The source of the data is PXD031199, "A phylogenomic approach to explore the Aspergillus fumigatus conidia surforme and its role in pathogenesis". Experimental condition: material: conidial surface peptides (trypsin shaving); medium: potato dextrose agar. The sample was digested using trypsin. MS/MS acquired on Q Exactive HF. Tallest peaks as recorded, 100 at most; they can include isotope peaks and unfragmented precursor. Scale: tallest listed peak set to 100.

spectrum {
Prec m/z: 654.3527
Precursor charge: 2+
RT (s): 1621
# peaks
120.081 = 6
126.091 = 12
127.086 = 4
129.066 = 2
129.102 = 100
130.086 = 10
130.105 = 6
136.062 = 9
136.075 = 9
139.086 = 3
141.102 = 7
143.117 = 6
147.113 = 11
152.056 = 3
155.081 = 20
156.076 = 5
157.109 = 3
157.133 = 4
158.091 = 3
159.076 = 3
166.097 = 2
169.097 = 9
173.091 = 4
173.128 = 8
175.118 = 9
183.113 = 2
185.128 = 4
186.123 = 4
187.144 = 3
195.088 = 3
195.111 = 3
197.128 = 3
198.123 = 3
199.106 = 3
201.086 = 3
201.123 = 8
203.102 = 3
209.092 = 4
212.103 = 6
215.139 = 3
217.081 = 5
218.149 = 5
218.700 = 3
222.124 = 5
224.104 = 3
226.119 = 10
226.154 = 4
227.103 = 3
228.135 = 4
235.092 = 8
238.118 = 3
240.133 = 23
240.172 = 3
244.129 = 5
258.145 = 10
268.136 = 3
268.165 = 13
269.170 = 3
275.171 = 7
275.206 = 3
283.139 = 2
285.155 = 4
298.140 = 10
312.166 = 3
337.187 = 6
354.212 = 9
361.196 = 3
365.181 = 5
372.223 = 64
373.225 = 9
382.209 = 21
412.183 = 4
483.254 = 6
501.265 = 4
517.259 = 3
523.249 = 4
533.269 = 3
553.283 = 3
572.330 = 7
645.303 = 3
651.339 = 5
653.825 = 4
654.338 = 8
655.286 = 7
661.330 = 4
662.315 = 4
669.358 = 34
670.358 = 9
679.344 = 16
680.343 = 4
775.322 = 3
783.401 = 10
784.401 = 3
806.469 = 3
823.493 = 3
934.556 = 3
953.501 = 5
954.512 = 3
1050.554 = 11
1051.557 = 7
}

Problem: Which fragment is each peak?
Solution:
y1 +K 147.11
y2 +A 218.15
y3 +G 275.17
y4 +P 372.22
y5 +E 501.27
y7 +PA 669.36
y8 +N 783.40
y10 +GL 953.50
y11 +P 1050.55
b2 +KE 258.15
y1-H2O 129.10
y1-NH3 130.09
y2-NH3 201.12
y4-H2O 354.21
y5-H2O 483.25
y7-H2O 651.34
b2-H2O 240.13
b3-H2O 337.19
internal PGA 226.12
internal PGL 268.17
internal NPA 283.14
internal GLN 285.16
internal PAE 298.14
internal PGLN 382.21
internal NPAE 412.18
internal PAEPGA 523.25
y1-H2O isotope 130.11
internal PGL isotope 269.17
y4 isotope 373.23
y7 isotope 670.36
y8 isotope 784.40
y10 isotope 954.51
y11 isotope 1051.56

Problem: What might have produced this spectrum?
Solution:
#1 KEPGLNPAEPGAK (0.99)

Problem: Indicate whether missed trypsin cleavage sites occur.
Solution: 1 skipped, after K1.

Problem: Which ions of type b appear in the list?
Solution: b2.

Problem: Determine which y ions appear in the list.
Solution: y1, y2, y3, y4, y5, y7, y8, y10 and y11.

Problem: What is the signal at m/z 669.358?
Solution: It is y7 at m/z 669.358: the last 7 residues (PAEPGAK), charge 1+.